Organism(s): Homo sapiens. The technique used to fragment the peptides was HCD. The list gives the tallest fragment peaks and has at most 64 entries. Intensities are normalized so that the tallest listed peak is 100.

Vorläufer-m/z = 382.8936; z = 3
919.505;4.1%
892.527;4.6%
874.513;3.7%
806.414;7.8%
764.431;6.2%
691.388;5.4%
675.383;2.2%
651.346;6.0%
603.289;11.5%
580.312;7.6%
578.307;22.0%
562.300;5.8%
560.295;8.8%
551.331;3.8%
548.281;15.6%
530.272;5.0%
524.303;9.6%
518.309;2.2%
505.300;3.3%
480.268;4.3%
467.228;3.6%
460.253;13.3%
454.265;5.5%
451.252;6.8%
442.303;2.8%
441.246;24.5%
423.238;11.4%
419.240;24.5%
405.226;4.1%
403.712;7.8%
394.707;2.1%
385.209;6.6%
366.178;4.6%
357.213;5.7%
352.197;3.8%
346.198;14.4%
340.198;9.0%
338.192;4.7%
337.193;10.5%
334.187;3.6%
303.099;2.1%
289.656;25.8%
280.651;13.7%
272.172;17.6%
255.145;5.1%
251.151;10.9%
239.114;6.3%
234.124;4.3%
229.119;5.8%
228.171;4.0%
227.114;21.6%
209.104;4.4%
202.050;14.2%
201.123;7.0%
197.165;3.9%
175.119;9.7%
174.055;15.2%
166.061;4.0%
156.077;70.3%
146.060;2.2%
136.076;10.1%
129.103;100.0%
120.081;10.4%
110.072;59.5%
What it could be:
1) VKLDIHTLAH (very high)
Modified residues: none
Calculated monoisotopic mass: 1145.6557 Da
Mass error: +2.9 ppm
Explained intensity: 55%
Bonds covered: 9 of 9
Taxon: Homo sapiens
Peak labels: y(1) = 156.077, y(2) = 227.114, y(3) = 340.198, y(4) = 441.246, y(5) = 578.307, y(5)^2 = 289.656, y(6) = 691.388, y(6)^2 = 346.198, y(7) = 806.414, y(7)^2 = 403.712, y(8) = 919.505, y(8)^2 = 460.253, y(9)^2 = 524.303, b(2) = 228.171, y(2)-H2O = 209.104, y(4)-H2O = 423.238, y(5)-H2O = 560.295, y(5)-H2O^2 = 280.651, y(6)-H2O^2 = 337.193, y(7)-H2O^2 = 394.707, y(8)-H2O^2 = 451.252, int(LD-CO) = 201.123, int(LD) = 229.119, int(HT) = 239.114, int(IH) = 251.151, int(IHT-H2O) = 334.187, int(IHT) = 352.197, int(KLD) = 357.213, int(DIH) = 366.178, int(DIHT) = 467.228, Imm-H = 110.072